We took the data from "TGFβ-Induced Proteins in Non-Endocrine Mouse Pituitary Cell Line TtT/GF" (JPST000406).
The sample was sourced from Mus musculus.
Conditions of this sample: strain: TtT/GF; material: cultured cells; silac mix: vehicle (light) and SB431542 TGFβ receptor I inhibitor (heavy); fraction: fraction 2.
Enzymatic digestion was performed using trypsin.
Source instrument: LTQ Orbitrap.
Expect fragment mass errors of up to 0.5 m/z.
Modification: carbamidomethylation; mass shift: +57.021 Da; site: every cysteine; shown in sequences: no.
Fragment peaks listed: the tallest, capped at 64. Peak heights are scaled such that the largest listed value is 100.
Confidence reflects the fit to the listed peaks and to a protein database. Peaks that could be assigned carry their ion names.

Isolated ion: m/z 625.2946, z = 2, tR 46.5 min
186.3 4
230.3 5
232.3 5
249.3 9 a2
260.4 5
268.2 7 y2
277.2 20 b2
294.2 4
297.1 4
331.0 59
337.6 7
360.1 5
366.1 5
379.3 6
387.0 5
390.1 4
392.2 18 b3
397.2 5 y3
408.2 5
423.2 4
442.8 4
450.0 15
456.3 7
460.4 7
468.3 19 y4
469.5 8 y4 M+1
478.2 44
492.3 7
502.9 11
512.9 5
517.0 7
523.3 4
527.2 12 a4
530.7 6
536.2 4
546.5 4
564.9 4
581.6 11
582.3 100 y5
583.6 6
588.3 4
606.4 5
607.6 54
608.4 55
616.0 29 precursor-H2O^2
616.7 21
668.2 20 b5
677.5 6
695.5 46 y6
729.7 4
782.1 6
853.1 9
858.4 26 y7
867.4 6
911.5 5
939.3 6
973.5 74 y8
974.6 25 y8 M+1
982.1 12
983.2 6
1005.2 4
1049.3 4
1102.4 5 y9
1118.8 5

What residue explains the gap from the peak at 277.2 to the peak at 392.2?
Gap: 115.0 | Match: aspartate (D) | Residue mass: 115.0

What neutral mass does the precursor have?
Using (m/z − 1.00728) × 2, the mass is 1248.575 Da.

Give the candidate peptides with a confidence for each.
FEDYLNAESR(+6)
Posterior probability: 0.99
Other possibilities: none in contention